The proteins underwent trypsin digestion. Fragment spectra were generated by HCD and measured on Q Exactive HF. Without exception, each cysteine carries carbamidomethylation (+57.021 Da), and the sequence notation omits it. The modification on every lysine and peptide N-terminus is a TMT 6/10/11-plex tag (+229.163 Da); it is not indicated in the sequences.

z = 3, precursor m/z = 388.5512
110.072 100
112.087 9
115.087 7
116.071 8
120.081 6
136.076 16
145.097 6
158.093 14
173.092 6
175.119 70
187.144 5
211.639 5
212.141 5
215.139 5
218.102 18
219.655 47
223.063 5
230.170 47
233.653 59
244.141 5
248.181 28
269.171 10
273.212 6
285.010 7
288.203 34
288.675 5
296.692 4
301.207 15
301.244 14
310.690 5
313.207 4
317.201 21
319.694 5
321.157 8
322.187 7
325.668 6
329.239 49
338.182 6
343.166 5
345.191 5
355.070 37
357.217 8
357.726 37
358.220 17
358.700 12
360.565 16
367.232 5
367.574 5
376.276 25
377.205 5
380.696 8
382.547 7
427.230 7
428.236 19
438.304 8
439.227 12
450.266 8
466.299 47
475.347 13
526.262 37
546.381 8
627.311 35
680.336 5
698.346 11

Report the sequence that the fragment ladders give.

For the precursor at m/z 388.5512 in charge state 3+, the neutral mass is 1162.632 Da.

y series | from C-terminus | start H2O + H+ (19.018):
y1 175.119: +156.101 = R
y2 338.182: +163.063 = Y
y3 439.227: +101.045 = T
y4 526.262: +87.035 = S
y5 627.311: +101.049 = T
y6 698.346: +71.035 = A
Gap between the last y ion and the whole peptide (MH+): 465.29 = a gap, perhaps H + V, after taking off the terminal +229.16

Reading from the N-terminal end, the b series starts at a proton (1.007):
b1 329.239: +328.232 = V with the terminal +229.16
b2 466.299: +137.060 = H

The peptide that matches is VHATSTYR, with a calculated mass of 1162.630 Da.

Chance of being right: 99%
Assigned peaks: Imm-H (110.072) | Imm-R-NH3 (112.087) | Imm-Y (136.076) | internal-AT-CO (145.097) | y1-NH3 (158.093) | internal-AT (173.092) | y1 (175.119) | intact tag (230.170) | b2²⁺ (233.653) | b3²⁺ (269.171) | a1 (301.244) | b4-H2O²⁺ (310.690) | b4²⁺ (319.694) | y2-NH3 (321.157) | b1 (329.239) | y2 (338.182) | p-H2O³⁺ (382.547) | a2 (438.304) | y3 (439.227) | b2 (466.299) | y4 (526.262) | y5 (627.311) | y6-H2O (680.336) | y6 (698.346)